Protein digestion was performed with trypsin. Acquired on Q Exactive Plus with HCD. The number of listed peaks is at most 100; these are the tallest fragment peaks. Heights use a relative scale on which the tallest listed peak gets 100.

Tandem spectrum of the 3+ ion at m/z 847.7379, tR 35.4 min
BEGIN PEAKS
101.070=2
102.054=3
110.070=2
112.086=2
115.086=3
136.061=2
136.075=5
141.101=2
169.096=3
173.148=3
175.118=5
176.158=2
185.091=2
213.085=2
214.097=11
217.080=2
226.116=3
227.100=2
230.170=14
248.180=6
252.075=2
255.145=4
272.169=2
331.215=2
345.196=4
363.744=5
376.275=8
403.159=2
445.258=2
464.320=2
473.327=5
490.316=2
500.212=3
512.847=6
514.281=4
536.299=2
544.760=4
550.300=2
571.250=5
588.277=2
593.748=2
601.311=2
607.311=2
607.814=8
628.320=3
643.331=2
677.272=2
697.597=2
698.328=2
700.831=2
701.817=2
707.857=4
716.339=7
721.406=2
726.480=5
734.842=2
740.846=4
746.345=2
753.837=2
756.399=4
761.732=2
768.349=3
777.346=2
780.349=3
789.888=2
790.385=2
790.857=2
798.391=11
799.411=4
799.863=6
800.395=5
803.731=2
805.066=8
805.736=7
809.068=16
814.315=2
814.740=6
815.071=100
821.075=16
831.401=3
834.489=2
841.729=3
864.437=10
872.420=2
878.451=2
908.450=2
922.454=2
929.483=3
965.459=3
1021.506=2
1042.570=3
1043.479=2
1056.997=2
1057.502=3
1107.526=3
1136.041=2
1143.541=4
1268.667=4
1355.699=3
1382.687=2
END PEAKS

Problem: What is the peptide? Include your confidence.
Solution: {"[TMT6plex]-TNS[Phospho]SDSERSPELSLTPQMPR": 0.85, "[TMT6plex]-TNSS[Phospho]DSERSPELSLTPQMPR": 0.05}
The doubt is over which residue is modified.

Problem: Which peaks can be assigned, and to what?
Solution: [(101.070, "immonium Q"), (102.054, "immonium E"), (112.086, "immonium R-NH3"), (175.118, "y1"), (230.170, "cleaved tag"), (255.145, "y2-NH3"), (272.169, "y2"), (331.215, "b1"), (445.258, "b2"), (514.281, "b3-H3PO4"), (544.760, "b8-H3PO4++"), (588.277, "b9-H3PO4++"), (593.748, "b8++"), (601.311, "b4-H3PO4"), (628.320, "y5"), (677.272, "b10-NH3++"), (716.339, "b5-H3PO4"), (756.399, "y13++"), (814.315, "b5"), (815.071, "precursor-H3PO4+++"), (841.729, "precursor-H2O+++"), (864.437, "y15++"), (908.450, "b15-H3PO4++"), (929.483, "y8"), (965.459, "y17++"), (1042.570, "y9"), (1056.997, "y19-H3PO4++"), (1057.502, "y19-H3PO4++ isotope"), (1268.667, "y11"), (1355.699, "y12")]